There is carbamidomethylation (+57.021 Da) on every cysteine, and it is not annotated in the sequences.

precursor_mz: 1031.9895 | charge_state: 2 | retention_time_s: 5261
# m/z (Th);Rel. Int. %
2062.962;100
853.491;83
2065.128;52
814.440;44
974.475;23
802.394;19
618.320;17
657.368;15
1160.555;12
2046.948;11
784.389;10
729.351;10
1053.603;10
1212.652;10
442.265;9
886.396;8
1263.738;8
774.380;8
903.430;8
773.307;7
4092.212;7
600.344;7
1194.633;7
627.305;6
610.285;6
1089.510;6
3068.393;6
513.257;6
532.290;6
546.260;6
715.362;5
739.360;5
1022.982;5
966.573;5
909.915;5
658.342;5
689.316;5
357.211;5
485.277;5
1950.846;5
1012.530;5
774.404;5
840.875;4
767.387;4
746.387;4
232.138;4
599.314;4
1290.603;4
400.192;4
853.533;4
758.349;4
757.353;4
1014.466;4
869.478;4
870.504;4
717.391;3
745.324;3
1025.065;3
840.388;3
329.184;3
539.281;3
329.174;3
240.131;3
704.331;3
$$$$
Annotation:
m/z 232.138: y2
m/z 513.257: b5
m/z 599.314: a6
m/z 610.285: b6-NH3
m/z 618.320: y6
m/z 627.305: b6
m/z 717.391: y7
m/z 746.387: a7
m/z 757.353: b7-NH3
m/z 774.380: b7
m/z 814.440: y8
m/z 886.396: b8-NH3
m/z 903.430: b8
m/z 974.475: y9
m/z 1022.982: parent-H2O++
m/z 1089.510: b9
m/z 1160.555: y10
m/z 2062.962: parent
ID: IDGVQNFEWCPVSDALGR
Probability correct: 99%
Modifications: only the fixed ones | Explained intensity: 40% | Bonds covered: 9 of 17 | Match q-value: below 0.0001 | Species: Schizosaccharomyces pombe | Neutral mass: 2061.964 Da | Order not fixed by the main ion series: I1-Q5, S13-L16, G17-R18

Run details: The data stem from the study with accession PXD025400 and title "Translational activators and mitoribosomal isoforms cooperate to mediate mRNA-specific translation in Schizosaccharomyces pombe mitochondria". This sample is of Schizosaccharomyces pombe 927 origin. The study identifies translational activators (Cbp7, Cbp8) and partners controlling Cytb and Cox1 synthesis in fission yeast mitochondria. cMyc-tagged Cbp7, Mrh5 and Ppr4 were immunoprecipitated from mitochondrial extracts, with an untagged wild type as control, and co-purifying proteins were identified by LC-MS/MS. Experimental condition: material: mitochondria; extract: anti-cMyc immunoprecipitate. Cleaved with trypsin. Which instrument? timsTOF Pro.